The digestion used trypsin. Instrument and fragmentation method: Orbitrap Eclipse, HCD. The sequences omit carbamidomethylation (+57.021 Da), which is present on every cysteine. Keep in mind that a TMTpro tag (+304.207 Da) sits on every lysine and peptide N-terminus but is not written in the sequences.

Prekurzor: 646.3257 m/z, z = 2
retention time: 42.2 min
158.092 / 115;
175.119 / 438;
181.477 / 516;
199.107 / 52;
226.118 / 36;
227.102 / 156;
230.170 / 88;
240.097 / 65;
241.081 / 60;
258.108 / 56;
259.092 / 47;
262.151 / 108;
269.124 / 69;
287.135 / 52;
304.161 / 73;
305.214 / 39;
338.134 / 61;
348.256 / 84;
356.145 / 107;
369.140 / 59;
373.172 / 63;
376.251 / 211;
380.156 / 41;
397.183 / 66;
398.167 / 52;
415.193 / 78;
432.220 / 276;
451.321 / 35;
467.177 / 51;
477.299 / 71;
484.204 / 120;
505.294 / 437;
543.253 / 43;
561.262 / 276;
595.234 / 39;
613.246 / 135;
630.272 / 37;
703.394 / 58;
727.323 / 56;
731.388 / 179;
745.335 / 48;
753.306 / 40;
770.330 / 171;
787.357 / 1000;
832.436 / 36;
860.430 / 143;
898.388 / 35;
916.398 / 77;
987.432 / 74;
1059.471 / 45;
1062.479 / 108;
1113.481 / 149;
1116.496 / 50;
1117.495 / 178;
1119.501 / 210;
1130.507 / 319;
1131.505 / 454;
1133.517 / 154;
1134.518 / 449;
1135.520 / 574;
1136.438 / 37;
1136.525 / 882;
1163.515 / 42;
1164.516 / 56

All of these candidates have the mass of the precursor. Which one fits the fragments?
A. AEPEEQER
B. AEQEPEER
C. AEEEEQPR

Option: A; peptide: AEPEEQER. b and y ions with a match: 10 for A, 6 for B and 5 for C.

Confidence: secure
Marked peaks: [(787.36, "y6"), (175.12, "y1"), (505.29, "b2"), (561.26, "y4"), (432.22, "y3"), (376.25, "b1"), (731.39, "b4"), (770.33, "y6-NH3"), (860.43, "b5"), (613.25, "int. PEEQE"), (484.20, "int. PEEQ"), (158.09, "y1-NH3"), (356.15, "int. EPE"), (348.26, "a1"), (415.19, "y3-NH3"), (916.40, "y7"), (304.16, "y2"), (477.30, "a2"), (338.13, "int. EPE-H2O"), (703.39, "a4"), (287.14, "y2-NH3"), (543.25, "y4-H2O"), (305.21, "whole tag"), (832.44, "a5"), (898.39, "y7-H2O")]